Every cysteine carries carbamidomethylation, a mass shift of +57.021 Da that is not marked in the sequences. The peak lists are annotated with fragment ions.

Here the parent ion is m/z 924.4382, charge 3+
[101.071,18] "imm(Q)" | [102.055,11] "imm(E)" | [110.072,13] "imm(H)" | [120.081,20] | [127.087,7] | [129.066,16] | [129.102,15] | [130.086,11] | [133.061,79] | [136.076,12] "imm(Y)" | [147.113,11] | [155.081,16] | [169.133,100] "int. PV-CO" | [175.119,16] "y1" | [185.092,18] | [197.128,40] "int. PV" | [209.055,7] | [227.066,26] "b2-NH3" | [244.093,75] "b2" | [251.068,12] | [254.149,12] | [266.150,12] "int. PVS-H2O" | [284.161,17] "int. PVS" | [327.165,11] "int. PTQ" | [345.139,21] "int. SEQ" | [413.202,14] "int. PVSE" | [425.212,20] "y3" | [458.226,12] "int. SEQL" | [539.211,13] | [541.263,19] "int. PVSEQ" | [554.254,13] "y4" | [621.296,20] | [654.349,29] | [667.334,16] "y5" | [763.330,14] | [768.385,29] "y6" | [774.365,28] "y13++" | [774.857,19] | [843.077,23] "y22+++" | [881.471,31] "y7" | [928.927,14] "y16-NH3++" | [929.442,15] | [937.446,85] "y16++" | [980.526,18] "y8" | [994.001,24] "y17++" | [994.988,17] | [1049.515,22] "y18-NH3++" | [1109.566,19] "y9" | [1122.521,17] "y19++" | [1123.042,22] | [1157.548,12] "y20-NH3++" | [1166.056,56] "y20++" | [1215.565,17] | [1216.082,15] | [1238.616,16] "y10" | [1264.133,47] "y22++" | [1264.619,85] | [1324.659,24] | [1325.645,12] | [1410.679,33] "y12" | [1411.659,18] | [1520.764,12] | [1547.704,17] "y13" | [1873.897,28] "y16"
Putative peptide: DQPVSEQLPTQHGDEEVLTLESYR as its M+1 isotope, 0.35; alternatively DQPVSEQ[+0.9840]LPTQHGDEEVLTLESYR, 0.30
Either deamidation, or the instrument picked a heavier isotope.
Neutral mass: 2770.293 Da (M+1 peak)

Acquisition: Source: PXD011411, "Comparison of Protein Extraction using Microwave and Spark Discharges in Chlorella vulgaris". The sample analysed here came from Chlorella vulgaris. Sample details: material: whole cells; treatment: spark discharge; extract: pellet; time: directly processed. Enzymatic digestion was performed using trypsin. Acquisition: HCD on Q Exactive.